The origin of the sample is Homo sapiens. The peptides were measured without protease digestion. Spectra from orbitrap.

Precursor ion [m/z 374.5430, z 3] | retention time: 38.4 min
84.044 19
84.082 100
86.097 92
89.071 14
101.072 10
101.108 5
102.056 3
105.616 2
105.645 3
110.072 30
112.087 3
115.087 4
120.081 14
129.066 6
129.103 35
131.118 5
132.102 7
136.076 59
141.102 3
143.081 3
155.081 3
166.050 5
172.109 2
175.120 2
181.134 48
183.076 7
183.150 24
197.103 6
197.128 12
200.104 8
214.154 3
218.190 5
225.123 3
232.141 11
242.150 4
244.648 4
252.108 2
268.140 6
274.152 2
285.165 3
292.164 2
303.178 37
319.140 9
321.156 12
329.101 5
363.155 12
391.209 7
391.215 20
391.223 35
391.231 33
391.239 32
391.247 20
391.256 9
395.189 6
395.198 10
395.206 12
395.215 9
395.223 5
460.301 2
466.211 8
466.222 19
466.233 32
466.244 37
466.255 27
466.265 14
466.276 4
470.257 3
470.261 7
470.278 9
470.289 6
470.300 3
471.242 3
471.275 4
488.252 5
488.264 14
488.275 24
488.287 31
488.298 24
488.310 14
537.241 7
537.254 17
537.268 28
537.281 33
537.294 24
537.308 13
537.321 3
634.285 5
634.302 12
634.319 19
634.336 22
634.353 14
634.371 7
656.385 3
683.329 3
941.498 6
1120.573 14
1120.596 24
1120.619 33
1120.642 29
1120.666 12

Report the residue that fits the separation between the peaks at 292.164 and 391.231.
Gap: 99.067 | Match: valine (V) | Residue mass: 99.068

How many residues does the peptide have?
The peptide has 10 residues.

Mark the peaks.
395.206: y3, 466.244: y4, 537.281: y5, 634.336: y6, 292.164: b2, 391.231: b3, 488.287: b4, 244.648: b4++, 656.385: b6, 321.156: y2-NH3, 274.152: b2-H2O, 470.278: b4-H2O, 101.108: a1, 84.082: K-NH3 immonium, 112.087: R-NH3 immonium, 136.076: Y immonium

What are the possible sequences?
KYVPPAAGRY
How sure: 0.99

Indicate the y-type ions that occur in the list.
y3, y4, y5 and y6.